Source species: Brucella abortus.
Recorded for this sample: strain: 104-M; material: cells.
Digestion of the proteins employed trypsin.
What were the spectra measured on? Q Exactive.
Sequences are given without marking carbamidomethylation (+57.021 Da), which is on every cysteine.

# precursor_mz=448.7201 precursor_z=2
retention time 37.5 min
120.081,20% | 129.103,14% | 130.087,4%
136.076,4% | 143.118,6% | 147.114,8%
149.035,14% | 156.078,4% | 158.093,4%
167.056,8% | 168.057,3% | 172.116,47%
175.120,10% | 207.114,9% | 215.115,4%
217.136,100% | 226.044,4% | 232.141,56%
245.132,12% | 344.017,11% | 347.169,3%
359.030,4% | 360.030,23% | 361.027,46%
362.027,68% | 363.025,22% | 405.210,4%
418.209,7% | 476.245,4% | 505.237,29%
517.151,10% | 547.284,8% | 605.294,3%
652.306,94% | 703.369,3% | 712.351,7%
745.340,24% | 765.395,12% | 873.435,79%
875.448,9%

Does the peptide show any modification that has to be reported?
None to report.

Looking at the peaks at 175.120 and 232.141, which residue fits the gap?
That is a gap of 57.021, so it matches glycine (G) (residue mass 57.021).

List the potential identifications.
MIFSADGR
Match probability: 99%
Other contenders: none close

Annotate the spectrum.
120.081 (imm. F); 158.093 (y1-NH3+); 175.120 (y1+); 215.115 (y2-NH3+); 217.136 (a2+); 232.141 (y2+); 245.132 (b2+); 347.169 (y3+); 418.209 (y4+); 505.237 (y5+); 652.306 (y6+); 765.395 (y7+)

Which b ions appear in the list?
b2.

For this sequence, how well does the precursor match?
Calculation gives m/z 448.7184, hence an error of +3.9 ppm.

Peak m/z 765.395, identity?
That peak, m/z 765.395, is y7+: the last 7 residues (IFSADGR), charge 1+.